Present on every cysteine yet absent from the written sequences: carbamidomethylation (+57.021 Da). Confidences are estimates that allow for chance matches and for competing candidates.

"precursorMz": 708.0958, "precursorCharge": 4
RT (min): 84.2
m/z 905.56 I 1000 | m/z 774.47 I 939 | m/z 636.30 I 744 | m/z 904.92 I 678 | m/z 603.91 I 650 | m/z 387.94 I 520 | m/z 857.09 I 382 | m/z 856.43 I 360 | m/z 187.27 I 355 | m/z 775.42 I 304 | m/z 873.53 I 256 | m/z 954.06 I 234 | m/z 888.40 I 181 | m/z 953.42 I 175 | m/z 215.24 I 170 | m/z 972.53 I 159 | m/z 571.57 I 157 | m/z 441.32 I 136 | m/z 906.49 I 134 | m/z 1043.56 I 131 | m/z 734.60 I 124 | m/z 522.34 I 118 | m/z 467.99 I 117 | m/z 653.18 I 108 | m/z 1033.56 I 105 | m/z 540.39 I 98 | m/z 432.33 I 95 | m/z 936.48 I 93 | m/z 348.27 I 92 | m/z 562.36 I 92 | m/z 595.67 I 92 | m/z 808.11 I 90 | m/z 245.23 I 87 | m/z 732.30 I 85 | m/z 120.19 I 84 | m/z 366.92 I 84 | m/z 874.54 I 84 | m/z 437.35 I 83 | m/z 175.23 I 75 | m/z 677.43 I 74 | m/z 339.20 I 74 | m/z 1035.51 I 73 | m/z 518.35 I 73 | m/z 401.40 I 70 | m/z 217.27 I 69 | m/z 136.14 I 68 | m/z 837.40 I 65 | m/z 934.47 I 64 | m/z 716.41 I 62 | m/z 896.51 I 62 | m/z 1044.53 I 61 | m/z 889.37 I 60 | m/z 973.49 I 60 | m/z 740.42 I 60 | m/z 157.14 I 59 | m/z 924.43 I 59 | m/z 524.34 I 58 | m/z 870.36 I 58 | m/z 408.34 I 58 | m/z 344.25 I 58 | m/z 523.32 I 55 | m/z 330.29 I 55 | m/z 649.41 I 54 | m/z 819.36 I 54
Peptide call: TLEW(diox)STSSPPPFYNFAVVPHVHER, strong, 85%; none of these, very weak, 15%
Modified residues: dioxidation on W4
Elemental formula: C131H185N33O38
Bond coverage: 19 of 23
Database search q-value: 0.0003
Residues whose order the peaks leave open: T1-L2, T6-S7, N14-F15, H22-E23
Fragment annotation: 175.23 y1, 441.32 y3, 540.39 y4, 677.43 y5, 339.20 y5(2+), 774.47 y6, 387.94 y6(2+), 873.53 y7, 437.35 y7(2+), 972.53 y8, 1043.56 y9, 653.18 y11(2+), 734.60 y12(2+), 808.11 y13(2+), 856.43 y14(2+), 571.57 y14(3+), 904.92 y15(2+), 603.91 y15(3+), 953.42 y16(2+), 636.30 y16(3+), 215.24 b2, 344.25 b3, 562.36 b4, 649.41 b5, 837.40 b7, 924.43 b8, 157.14 y1-H2O, 732.30 b6-H2O, 819.36 b7-H2O, 187.27 a2, 522.34 y4-H2O or y9(2+), 120.19 immonium F, 136.14 immonium Y, 775.42 y6 13C, 874.54 y7 13C, 973.49 y8 13C, 1044.53 y9 13C

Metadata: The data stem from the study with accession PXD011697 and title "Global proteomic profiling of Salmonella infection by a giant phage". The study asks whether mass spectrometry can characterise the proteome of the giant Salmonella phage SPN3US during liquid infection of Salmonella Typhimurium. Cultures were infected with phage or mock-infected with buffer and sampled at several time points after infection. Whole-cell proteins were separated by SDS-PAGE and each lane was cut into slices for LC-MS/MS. Sample conditions: organism: Salmonella enterica serovar Typhimurium; material: cells; medium: M9CA medium with glucose. For digestion, trypsin was used. The data come from Orbitrap Fusion Lumos. Expect fragment mass errors of up to 0.5 m/z.